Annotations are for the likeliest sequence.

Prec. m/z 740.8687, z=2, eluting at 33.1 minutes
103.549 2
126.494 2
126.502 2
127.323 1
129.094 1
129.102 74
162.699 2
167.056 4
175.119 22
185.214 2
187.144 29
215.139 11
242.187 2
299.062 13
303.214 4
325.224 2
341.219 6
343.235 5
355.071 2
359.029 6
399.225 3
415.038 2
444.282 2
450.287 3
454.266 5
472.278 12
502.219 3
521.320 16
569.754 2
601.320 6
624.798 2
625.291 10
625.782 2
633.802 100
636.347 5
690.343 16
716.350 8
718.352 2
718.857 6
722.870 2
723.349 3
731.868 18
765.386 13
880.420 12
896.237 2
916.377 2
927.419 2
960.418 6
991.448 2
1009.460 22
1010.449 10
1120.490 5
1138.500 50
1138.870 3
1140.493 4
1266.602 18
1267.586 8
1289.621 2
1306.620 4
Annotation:
175.119 → y1 +R
303.214 → y2 +K
450.287 → y3 +F
521.320 → y4 +A
636.347 → y5 +D
765.386 → y6 +E
880.420 → y7 +D
1009.460 → y8 +E
1138.500 → y9 +E
569.754 → y9++
1266.602 → y10 +K
633.802 → y10++
690.343 → y11++ +L
215.139 → b2 +TL
343.235 → b3 +K
472.278 → b4 +E
601.320 → b5 +E
716.350 → b6 +D
960.418 → b8 +ED
1306.620 → b11 +AFK
991.448 → y8-H2O
1120.490 → y9-H2O
624.798 → y10-H2O++
625.291 → y10-NH3++
325.224 → b3-H2O
454.266 → b4-H2O
187.144 → a2
444.282 → a4
731.868 → parent-H2O++
242.187 → int LK
502.219 → int KEED
Assignment: TLKEEDEDAFKR, 99%
PTMs: none | Theoretical neutral mass: 1479.7205 Da | Share of listed intensity explained: 71% | Bonds covered: 11 of 11 | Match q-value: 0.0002 | Source protein: Large ribosomal subunit protein uL18 (WBGene00112017, A0A454XMG8) | Position in protein: 209-220

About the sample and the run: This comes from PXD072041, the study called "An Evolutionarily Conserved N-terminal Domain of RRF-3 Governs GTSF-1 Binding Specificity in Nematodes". Species listed for the study: Caenorhabditis briggsae and Pristionchus pacificus. Conditions of this sample: material: whole animals (gravid adults); genotype: wild type; treatment: IgG control (rabbit IgG); time: adult; extract: immunoprecipitation. The digestion used trypsin. Instrument = Q Exactive Plus; fragmentation = HCD.